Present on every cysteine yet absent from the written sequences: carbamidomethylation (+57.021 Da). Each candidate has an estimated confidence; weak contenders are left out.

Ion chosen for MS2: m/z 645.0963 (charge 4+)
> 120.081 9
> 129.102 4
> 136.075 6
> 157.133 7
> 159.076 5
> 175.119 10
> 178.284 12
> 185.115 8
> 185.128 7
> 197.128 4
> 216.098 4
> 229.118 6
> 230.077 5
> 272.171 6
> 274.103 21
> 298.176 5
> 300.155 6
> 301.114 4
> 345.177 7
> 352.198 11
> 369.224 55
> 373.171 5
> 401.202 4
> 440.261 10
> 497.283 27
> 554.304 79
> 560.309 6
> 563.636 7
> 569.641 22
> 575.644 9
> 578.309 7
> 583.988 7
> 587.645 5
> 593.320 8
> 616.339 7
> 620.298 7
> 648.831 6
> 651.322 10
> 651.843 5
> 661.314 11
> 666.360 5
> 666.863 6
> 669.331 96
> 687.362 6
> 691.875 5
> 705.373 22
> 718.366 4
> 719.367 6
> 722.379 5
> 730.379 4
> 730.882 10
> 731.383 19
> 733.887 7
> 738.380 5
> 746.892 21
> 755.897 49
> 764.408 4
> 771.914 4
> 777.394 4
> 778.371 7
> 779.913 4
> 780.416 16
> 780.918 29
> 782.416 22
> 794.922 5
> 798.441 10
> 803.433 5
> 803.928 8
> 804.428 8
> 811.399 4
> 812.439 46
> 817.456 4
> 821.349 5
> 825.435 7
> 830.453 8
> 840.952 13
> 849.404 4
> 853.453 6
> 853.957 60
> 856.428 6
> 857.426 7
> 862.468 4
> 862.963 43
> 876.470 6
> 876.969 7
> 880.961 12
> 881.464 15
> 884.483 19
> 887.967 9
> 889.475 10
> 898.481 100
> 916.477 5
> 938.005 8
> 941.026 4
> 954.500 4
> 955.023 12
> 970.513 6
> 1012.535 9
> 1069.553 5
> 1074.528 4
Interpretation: ALDREERPELSLTLTALDGGAPPR
Probability correct: 99%
PTMs: none | Monoisotopic mass: 2576.3558 Da | Mass error: +0.1 ppm | Explained intensity: 62% | Protein's organism: Homo sapiens | Observed mass: 2576.356 Da
Fragment annotation: 157.133 is a2+, 175.119 is y1+, 185.115 is y3++, 185.128 is b2+, 229.118 is int. LD, 230.077 is int. DGG, 272.171 is y2+, 300.155 is b3+, 301.114 is int. DGGA, 352.198 is y3-NH3+, 369.224 is y3+, 401.202 is int. TALD, 440.261 is y4+, 497.283 is y5+, 554.304 is y6+, 575.644 is b15+++, 648.831 is b11++, 651.322 is y7-H2O+, 669.331 is y7+, 705.373 is b12++, 746.892 is b13-H2O++, 755.897 is b13++, 764.408 is y8-H2O+, 782.416 is y8+, 803.433 is b14-H2O++, 803.928 is b14-NH3++, 804.428 is b14-NH3++ M+1, 812.439 is b14++, 853.453 is y9+, 853.957 is b15-H2O++, 862.963 is b15++, 889.475 is b16-H2O++, 898.481 is b16++, 954.500 is y10+, 955.023 is b17++, 1012.535 is b18++, 1069.553 is b20++

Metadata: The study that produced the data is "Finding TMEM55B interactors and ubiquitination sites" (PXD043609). Taxonomy: Homo sapiens. Experimental condition: strain: U2OS; material: cells; genotype: overexpression of TMEM55B-GFP; extract: GFP immunoprecipitation, gel bands. Protein digestion was performed with trypsin. Mass spectrometer: Orbitrap Fusion Lumos. Fragmentation method: HCD.